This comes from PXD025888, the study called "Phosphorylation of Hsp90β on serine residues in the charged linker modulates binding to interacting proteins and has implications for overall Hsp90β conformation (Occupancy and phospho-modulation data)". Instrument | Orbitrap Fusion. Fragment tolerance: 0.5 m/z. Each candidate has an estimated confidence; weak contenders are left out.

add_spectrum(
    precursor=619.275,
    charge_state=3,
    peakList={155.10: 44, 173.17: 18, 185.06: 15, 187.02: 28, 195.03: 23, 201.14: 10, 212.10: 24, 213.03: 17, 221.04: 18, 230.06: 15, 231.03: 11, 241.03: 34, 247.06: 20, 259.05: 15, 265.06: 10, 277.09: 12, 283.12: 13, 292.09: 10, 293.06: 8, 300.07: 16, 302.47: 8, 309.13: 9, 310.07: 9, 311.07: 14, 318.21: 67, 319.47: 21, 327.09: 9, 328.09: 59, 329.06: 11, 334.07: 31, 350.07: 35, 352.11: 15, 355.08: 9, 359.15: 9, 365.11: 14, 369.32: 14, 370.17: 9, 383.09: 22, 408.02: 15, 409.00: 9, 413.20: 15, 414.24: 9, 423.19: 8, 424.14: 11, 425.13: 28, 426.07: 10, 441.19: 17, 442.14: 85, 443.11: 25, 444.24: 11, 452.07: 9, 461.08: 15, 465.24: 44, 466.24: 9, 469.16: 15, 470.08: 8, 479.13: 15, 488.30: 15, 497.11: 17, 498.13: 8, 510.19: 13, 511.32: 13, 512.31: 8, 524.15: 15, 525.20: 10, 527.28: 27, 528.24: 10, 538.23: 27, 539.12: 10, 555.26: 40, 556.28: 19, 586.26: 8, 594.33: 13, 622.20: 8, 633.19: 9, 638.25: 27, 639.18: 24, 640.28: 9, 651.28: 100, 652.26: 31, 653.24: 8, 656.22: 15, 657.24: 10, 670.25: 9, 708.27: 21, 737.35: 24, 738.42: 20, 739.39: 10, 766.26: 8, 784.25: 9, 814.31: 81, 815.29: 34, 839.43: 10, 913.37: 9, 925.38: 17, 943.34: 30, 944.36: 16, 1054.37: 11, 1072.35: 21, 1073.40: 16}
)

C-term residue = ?
Lysine [K].

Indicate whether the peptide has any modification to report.
Yes, the following: a heavy SILAC label on K15.

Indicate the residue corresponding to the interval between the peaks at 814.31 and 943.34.
Spacing 129.03 -> glutamate (E), residue mass 129.04.

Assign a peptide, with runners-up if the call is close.
NPDDITQEEYGEFYK(+8) - 99%

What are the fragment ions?
155.10 [y1]; 318.21 [y2]; 465.24 [y3]; 594.33 [y4]; 651.28 [y5]; 814.31 [y6]; 943.34 [y7]; 1072.35 [y8]; 212.10 [b2]; 327.09 [b3]; 442.14 [b4]; 555.26 [b5]; 656.22 [b6]; 784.25 [b7]; 913.37 [b8]; 195.03 [b2-NH3]; 309.13 [b3-H2O]; 310.07 [b3-NH3]; 424.14 [b4-H2O]; 425.13 [b4-NH3]; 538.23 [b5-NH3]; 638.25 [b6-H2O]; 426.07 [b4-NH3 iso1]; 443.11 [b4 iso1]; 466.24 [y3 iso1]; 539.12 [b5-NH3 iso1]; 556.28 [b5 iso1]; 652.26 [y5 iso1]; 815.29 [y6 iso1]; 944.36 [y7 iso1]; 1073.40 [y8 iso1]

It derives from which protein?
Heat shock protein HSP 90-beta (HSP90AB1, P08238), residues 292 to 306.

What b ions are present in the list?
b2, b3, b4, b5, b6, b7 and b8.

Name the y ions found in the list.
y1, y2, y3, y4, y5, y6, y7 and y8.